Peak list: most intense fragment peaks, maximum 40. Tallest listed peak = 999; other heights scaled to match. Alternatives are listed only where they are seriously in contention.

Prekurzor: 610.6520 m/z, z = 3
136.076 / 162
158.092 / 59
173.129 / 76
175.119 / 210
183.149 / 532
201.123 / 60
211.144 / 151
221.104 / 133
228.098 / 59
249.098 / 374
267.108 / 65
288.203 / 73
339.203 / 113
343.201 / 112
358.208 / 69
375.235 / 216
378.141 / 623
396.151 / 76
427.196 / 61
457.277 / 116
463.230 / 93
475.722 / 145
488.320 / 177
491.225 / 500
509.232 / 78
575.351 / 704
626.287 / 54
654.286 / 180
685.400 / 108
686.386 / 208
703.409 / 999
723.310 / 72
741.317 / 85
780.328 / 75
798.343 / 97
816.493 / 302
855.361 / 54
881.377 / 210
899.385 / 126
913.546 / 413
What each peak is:
m/z 175.119: y1
m/z 288.203: y2
m/z 375.235: y3
m/z 488.320: y4
m/z 575.351: y5
m/z 703.409: y6
m/z 816.493: y7
m/z 913.546: y8
m/z 457.277: y8(2+)
m/z 267.108: b2
m/z 396.151: b3
m/z 509.232: b4
m/z 158.092: y1-NH3
m/z 358.208: y3-NH3
m/z 685.400: y6-H2O
m/z 686.386: y6-NH3
m/z 343.201: y6-H2O(2+)
m/z 249.098: b2-H2O
m/z 378.141: b3-H2O
m/z 491.225: b4-H2O
m/z 654.286: b5-H2O
m/z 741.317: b6-H2O
m/z 798.343: b7-H2O
m/z 899.385: b8-H2O
m/z 173.129: int SI-CO
m/z 183.149: int PI-CO
m/z 201.123: int SI
m/z 211.144: int PI
m/z 339.203: int PIQ
m/z 136.076: Imm-Y
Rank 1: (ac)-SHEIYSGTPIQSISLR [high, 90%]
Modified residues: acetylation on the N-terminus; Formula: C80H128N22O27; Precursor error: +1.2 ppm; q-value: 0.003; Organism: Saccharomyces cerevisiae; Measured neutral mass: 1828.934 Da; Stretches of unproven order: S1-H2, Y5-T8

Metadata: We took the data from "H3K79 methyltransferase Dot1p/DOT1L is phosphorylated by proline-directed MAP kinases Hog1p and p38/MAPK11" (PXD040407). The origin of the sample is Saccharomyces cerevisiae. Sample details: material: purified Dot1p protein (gel band). Digestion protease: trypsin. Recorded on Q Exactive HF.